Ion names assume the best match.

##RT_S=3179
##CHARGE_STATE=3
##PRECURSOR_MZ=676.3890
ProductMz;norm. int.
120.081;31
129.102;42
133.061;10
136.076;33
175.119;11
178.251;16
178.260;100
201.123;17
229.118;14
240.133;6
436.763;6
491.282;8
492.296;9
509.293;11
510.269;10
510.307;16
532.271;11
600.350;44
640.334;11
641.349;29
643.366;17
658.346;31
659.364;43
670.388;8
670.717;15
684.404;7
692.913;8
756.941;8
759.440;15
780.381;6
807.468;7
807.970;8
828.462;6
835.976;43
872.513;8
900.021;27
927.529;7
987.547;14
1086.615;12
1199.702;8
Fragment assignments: 175.12 is y1; 532.27 is y4; 759.44 is y6; 872.51 is y7; 436.76 is y7^2; 987.55 is y8; 1086.62 is y9; 1199.70 is y10; 600.35 is y10^2; 692.91 is y12^2; 756.94 is y13^2; 807.47 is y14^2; 835.98 is y15^2; 900.02 is y16^2; 643.37 is y17^3; 229.12 is b2; 828.46 is b8; 684.40 is b13^2; 201.12 is a2; 670.39 is precursor-18^3; 670.72 is precursor-17^3; 807.97 is y14^2 13C
Proposed peptide: VEKGTQGKIVDLVKELDR
Confidence: near certain, 99%
Other contenders: -
PTMs: none
Formula: C88H155N25O29
Calculated monoisotopic mass: 2026.1423 Da
Share of listed intensity explained: 43%
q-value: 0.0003
From protein: Alpha-1-antitrypsin (SERPINA1, P01009)
Location: 185-202
Organism: Homo sapiens
Neutral mass: 2026.145 Da
Order taken from the database: G7-K8, E15-D17

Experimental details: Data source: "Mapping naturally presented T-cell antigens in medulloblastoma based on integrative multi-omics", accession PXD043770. Organism: Homo sapiens. Conditions of this sample: material: brain tumor tissue; clinical group: medulloblastoma; extract: HLA class II immunoprecipitation (Tü39 and L243). Note that the peptides were measured with no protease digestion. MS instrument: Orbitrap Fusion Lumos | fragmentation: HCD.